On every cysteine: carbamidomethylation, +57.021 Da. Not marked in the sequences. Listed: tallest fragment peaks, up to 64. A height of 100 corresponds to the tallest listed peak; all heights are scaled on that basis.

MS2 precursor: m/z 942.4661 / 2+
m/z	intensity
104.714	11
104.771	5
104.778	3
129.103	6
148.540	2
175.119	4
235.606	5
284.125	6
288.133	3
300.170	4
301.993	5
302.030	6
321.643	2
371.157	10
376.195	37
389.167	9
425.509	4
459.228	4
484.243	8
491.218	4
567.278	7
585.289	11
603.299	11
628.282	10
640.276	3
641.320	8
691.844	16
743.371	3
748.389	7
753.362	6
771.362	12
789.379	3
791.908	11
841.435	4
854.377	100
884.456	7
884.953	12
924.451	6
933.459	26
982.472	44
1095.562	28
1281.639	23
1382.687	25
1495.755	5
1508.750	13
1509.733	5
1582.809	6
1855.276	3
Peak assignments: 175.12 [y1], 376.20 [y4], 491.22 [y5], 628.28 [y6], 854.38 [y8], 982.47 [y9], 1095.56 [y10], 1281.64 [y11], 641.32 [y11++], 1382.69 [y12], 691.84 [y12++], 1495.76 [y13], 748.39 [y13++], 1582.81 [y14], 791.91 [y14++], 841.44 [y15++], 884.95 [y16++], 389.17 [b4], 603.30 [b6], 789.38 [b7], 1508.75 [b13], 284.13 [b3-H2O], 371.16 [b4-H2O], 484.24 [b5-H2O], 585.29 [b6-H2O], 771.36 [b7-H2O], 884.46 [b8-H2O], 933.46 [prec-H2O++], 288.13 [internal TW], 300.17 [internal WL]
Candidates, best first: {"DSVSLTWLKPEHDGGSR": "99%"}
Modified residues: none
Molecular formula: C81H126N24O28
Monoisotopic mass: 1882.9173 Da
Explained intensity: 84%
Bonds covered: 13 of 16
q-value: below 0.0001
Protein: Titin (TTN, Q8WZ42)
Taxon: Homo sapiens
Measured neutral mass: 1882.918 Da
Stretches of unproven order: P10-E11, G14-S16

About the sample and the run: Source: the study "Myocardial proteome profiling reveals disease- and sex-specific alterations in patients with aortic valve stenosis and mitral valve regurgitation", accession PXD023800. Species: Homo sapiens. Left ventricular myocardial biopsies from patients with aortic valve stenosis, mitral valve regurgitation and healthy donor hearts were profiled by label-free proteomics to find disease- and sex-specific protein changes. Individual samples were measured on an Orbitrap Fusion, and a pooled reference peptide mix from all groups was measured on a Q Exactive HF-X. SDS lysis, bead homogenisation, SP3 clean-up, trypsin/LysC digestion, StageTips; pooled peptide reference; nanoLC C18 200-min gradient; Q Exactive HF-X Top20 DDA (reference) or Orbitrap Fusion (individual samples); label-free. Experimental condition: run type: pooled QC; method: Q Exactive HF-X, label-free data-dependent acquisition, unfractionated. The digest was prepared with trypsin. The method of fragmentation was HCD.